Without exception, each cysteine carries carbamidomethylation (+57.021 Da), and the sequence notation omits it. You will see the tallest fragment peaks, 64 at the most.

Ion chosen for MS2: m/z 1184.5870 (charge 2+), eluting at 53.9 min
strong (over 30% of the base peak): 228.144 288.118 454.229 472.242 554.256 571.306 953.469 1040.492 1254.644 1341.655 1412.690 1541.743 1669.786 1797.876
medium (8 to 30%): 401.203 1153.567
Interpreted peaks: 554.256 [y4], 953.469 [y8], 1040.492 [y9 +S], 1153.567 [y10 +L], 1254.644 [y11 +T], 1341.655 [y12 +S], 1412.690 [y13 +A], 1541.743 [y14 +E], 1669.786 [y15 +Q], 1797.876 [y16 +Q], 288.118 [b3 +SAE], 401.203 [b4 +L], 472.242 [b5 +A], 571.306 [b6 +V], 454.229 [b5-H2O]
Suggested sequence: SAELAVQQEASTLSSQALSYER (99%)
PTMs: none
Molecular formula: C99H162N28O39
Precursor error: +1.7 ppm
Matched intensity: 96%
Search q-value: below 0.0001
From protein: Type I secretion protein CdzB, adaptor (cdzB, A0A0H3C5E3)
Protein's organism: Caulobacter vibrioides
Neutral mass: 2367.159 Da
Residues the ladder does not order: S1-E3, S15-L18, S19-R22

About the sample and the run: The origin of the sample is Caulobacter vibrioides. Sample details: strain: NA1000 derivative; material: cells; extract: anti-FLAG co-immunoprecipitation after formaldehyde crosslinking. The digesting enzyme was trypsin. Spectra from Q Exactive Plus, fragmentation method HCD.